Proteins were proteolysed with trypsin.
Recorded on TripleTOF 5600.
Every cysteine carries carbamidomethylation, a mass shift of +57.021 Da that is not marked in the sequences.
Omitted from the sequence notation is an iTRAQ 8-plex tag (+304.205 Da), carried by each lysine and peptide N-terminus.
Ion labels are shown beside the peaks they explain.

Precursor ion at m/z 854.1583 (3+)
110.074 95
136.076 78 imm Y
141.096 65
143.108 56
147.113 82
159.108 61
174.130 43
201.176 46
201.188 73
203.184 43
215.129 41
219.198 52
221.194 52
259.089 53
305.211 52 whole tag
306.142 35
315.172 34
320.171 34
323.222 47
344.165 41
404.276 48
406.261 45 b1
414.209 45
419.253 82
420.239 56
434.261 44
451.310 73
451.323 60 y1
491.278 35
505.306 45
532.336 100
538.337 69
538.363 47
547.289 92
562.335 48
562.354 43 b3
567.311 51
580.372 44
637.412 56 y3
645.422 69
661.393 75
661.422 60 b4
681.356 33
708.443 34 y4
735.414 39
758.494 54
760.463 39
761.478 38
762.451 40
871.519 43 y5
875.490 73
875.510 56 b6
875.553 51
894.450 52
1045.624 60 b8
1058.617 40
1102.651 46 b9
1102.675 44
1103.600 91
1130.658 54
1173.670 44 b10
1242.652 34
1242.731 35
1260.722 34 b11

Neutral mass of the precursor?
Result 2559.453 Da; calc: (m/z − 1.00728) × 3.

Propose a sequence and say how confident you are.
TVGVVDLGGASVQMAYAVSK (prob. 99%)

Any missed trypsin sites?
Count: 0.

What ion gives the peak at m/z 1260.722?
m/z 1260.722 is identified as b11, representing the first 11 residues (TVGVVDLGGAS), charge 1+.